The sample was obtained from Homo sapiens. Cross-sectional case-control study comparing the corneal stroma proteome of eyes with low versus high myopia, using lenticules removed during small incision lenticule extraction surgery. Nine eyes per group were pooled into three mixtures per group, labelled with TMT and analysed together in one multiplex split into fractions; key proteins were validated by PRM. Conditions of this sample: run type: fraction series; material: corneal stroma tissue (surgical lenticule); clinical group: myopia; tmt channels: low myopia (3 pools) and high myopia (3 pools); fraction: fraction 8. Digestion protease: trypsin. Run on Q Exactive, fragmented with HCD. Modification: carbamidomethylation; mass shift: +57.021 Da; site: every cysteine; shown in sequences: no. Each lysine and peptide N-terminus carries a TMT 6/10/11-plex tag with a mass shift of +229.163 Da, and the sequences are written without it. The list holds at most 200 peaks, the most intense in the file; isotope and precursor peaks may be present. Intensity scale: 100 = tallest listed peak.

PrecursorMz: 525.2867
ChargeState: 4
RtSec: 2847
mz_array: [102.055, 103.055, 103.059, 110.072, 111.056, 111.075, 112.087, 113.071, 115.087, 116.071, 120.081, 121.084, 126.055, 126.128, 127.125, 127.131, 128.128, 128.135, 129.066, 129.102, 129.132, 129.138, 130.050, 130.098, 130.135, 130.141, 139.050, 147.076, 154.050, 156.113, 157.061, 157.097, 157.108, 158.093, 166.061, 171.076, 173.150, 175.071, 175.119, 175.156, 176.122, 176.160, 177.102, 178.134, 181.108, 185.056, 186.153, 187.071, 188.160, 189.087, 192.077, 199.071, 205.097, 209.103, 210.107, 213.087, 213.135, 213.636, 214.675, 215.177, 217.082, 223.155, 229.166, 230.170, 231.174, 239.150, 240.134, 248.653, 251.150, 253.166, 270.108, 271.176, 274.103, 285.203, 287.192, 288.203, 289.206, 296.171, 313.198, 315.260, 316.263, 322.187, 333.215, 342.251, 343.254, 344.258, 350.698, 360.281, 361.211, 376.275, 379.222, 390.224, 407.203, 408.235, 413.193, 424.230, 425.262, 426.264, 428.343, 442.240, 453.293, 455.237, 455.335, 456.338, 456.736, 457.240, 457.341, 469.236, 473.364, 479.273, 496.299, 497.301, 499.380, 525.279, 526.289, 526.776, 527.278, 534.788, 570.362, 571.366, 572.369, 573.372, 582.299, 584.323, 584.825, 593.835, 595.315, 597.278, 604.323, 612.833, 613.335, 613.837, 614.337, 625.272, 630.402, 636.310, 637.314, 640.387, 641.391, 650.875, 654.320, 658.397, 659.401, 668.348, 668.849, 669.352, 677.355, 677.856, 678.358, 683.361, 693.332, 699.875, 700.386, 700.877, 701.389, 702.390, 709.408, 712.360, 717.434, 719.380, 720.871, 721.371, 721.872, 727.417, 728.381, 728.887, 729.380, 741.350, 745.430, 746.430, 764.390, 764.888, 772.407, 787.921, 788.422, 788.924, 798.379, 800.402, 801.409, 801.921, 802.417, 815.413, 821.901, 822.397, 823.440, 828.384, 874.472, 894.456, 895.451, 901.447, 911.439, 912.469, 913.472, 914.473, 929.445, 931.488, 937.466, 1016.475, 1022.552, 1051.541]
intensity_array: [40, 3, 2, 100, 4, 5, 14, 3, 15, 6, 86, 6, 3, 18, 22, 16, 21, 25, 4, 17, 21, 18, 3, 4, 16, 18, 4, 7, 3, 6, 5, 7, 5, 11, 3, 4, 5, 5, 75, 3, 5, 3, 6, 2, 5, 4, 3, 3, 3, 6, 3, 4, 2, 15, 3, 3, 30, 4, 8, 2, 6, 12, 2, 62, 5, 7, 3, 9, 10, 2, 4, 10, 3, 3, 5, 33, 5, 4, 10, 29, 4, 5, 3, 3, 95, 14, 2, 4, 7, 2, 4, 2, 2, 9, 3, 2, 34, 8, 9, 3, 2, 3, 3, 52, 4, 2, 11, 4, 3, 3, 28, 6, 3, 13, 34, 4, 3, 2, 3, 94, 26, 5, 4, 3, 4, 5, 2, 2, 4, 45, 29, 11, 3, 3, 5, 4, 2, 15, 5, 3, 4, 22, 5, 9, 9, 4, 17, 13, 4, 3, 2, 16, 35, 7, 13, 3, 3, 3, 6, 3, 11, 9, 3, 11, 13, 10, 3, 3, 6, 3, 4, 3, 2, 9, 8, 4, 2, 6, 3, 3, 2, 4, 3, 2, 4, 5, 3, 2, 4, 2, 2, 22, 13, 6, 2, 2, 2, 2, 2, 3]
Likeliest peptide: LIDSSEGVRPDGFAHIR - firm
PTMs: only the fixed ones | Elemental formula: C89[13C]4H149N26[15N]O28 | Mass error: +0.3 ppm | Intensity explained: 84% | Protein match: Collagen alpha-3(VI) chain (COL6A3, P12111) | Position in protein: 1440-1456 | Protein's organism: Homo sapiens | Termini: one end was not made by the enzyme
Peak assignments: 102.055 -> Imm-E, 103.059 -> Imm-E iso1, 110.072 -> Imm-H, 111.075 -> Imm-H iso1, 112.087 -> Imm-R-NH3, 120.081 -> Imm-F, 121.084 -> Imm-F iso1, 126.128 -> reporter, 127.125 -> reporter, 127.131 -> reporter, 128.128 -> reporter, 128.135 -> reporter, 129.102 -> internal-GV-CO, 129.132 -> reporter, 129.138 -> reporter, 130.135 -> reporter, 130.141 -> reporter, 147.076 -> internal-SS-CO, 157.061 -> internal-SS-H2O, 157.097 -> internal-GV, 157.108 -> y1-H2O+, 158.093 -> y1-NH3+, 175.071 -> internal-SS, 175.119 -> y1+, 176.122 -> y1+ iso1, 177.102 -> internal-GF-CO, 181.108 -> internal-AH-CO, 187.071 -> internal-EG, 189.087 -> internal-SE-CO, 199.071 -> internal-SE-H2O, 205.097 -> internal-GF, 209.103 -> internal-AH, 210.107 -> internal-AH iso1, 213.087 -> internal-PD, 213.135 -> y3++, 213.636 -> y3++ iso1, 217.082 -> internal-SE, 223.155 -> internal-HI-CO, 230.170 -> whole tag, 231.174 -> whole tag iso1, 248.653 -> y4++, 251.150 -> internal-HI, 270.108 -> internal-PDG, 271.176 -> y2-NH3+, 274.103 -> internal-SEG, 288.203 -> y2+, 289.206 -> y2+ iso1, 313.198 -> internal-GVR, 315.260 -> a1+, 316.263 -> a1+ iso1, 322.187 -> y5++, 343.254 -> b1+, 344.258 -> b1+ iso1, 350.698 -> y6++, 408.235 -> y3-NH3+, 413.193 -> internal-GFAH, 425.262 -> y3+, 426.264 -> y3+ iso1, 428.343 -> a2+, 442.240 -> internal-EGVR, 456.338 -> b2+, 456.736 -> y8++, 457.240 -> y8++ iso1, 457.341 -> b2+ iso1, 479.273 -> y4-NH3+, 496.299 -> y4+, 497.301 -> y4+ iso1, 534.788 -> y9++, 571.366 -> b3+, 572.369 -> b3+ iso1, 573.372 -> b3+ iso2, 584.323 -> y10++, 584.825 -> b9-H2O++, 593.835 -> b9++, 612.833 -> y11++, 613.335 -> y11++ iso1, 613.837 -> y11++ iso2, 614.337 -> y11++ iso3, 625.272 -> internal-PDGFAH, 630.402 -> a4+, 640.387 -> b4-H2O+, 641.391 -> b4-H2O+ iso1, 658.397 -> b4+, 659.401 -> b4+ iso1, 668.348 -> y12-H2O++, 668.849 -> y12-H2O++ iso1, 669.352 -> y12-H2O++ iso2, 677.355 -> y12++, 677.856 -> y12++ iso1, 678.358 -> y12++ iso2, 683.361 -> y6-NH3+, 699.875 -> b11++, 700.386 -> y6+, 701.389 -> y6+ iso1, 702.390 -> y6+ iso2, 712.360 -> y13-NH3++, 717.434 -> a5+, 719.380 -> b12-H2O++, 720.871 -> y13++, 721.371 -> y13++ iso1, 721.872 -> y13++ iso2, 727.417 -> b5-H2O+, 728.381 -> b12++, 728.887 -> b12++ iso1, 745.430 -> b5+, 746.430 -> b5+ iso1, 764.390 -> y14++, 764.888 -> y14++ iso1, 801.921 -> b13++, 802.417 -> b13++ iso1, 815.413 -> y7+, 821.901 -> y15++, 822.397 -> y15++ iso1, 874.472 -> b6+, 894.456 -> y8-H2O+, 912.469 -> y8+, 913.472 -> y8+ iso1, 914.473 -> y8+ iso2, 931.488 -> b7+, 1051.541 -> y9-NH3+